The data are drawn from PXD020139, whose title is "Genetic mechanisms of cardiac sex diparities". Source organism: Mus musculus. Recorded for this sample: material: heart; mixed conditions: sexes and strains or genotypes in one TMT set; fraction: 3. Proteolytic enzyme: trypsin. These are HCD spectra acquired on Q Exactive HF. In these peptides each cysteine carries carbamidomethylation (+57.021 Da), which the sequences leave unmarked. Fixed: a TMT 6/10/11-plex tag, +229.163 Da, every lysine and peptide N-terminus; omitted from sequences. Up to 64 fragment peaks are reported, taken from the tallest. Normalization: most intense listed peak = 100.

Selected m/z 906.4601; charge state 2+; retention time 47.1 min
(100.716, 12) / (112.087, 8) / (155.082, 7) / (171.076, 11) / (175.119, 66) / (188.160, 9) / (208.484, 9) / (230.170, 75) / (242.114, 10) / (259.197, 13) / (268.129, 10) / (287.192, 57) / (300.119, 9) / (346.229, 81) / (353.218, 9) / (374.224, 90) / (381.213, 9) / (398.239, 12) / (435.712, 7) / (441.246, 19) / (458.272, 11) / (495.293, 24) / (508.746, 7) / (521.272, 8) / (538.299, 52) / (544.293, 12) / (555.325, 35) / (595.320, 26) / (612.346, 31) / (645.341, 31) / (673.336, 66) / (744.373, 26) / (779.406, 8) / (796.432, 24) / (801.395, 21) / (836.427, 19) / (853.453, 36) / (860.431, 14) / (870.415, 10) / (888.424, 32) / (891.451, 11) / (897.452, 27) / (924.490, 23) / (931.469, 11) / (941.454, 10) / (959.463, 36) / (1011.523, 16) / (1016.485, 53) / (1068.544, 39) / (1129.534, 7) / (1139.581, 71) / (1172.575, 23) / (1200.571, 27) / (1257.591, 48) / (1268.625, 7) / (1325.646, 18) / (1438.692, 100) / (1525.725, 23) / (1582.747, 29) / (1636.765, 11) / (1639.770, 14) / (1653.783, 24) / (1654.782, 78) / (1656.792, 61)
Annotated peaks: [(112.087, "imm. R-NH3"), (155.082, "internal-GP"), (171.076, "internal-P[Oxidation]G"), (175.119, "y(1)"), (230.170, "intact tag"), (242.114, "internal-AGP[Oxidation]"), (259.197, "a(1)"), (268.129, "internal-GPP[Oxidation]"), (287.192, "b(1)"), (300.119, "internal-P[Oxidation]GE"), (346.229, "a(2)"), (374.224, "b(2)"), (381.213, "internal-PP[Oxidation]GL"), (441.246, "y(4)-NH3"), (458.272, "y(4)"), (538.299, "y(5)-NH3"), (544.293, "b(4)"), (555.325, "y(5)"), (595.320, "y(6)-NH3"), (612.346, "y(6)"), (645.341, "a(5)"), (673.336, "b(5)"), (744.373, "b(6)"), (779.406, "y(8)-NH3"), (796.432, "y(8)"), (801.395, "b(7)"), (836.427, "y(9)-NH3"), (853.453, "y(9)"), (860.431, "a(8)"), (870.415, "b(8)-H2O"), (888.424, "b(8)"), (897.452, "precursor-H2O^2"), (924.490, "y(10)"), (931.469, "a(9)"), (941.454, "b(9)-H2O"), (959.463, "b(9)"), (1011.523, "y(11)"), (1016.485, "b(10)"), (1068.544, "y(12)"), (1129.534, "b(11)"), (1139.581, "y(13)"), (1172.575, "a(12)"), (1200.571, "b(12)"), (1257.591, "b(13)"), (1268.625, "y(14)"), (1325.646, "y(15)"), (1438.692, "y(16)"), (1525.725, "y(17)")]
Proposed peptides:
  GSP[Oxidation]GEAGSAGP[Oxidation]AGPP[Oxidation]GLR	0.75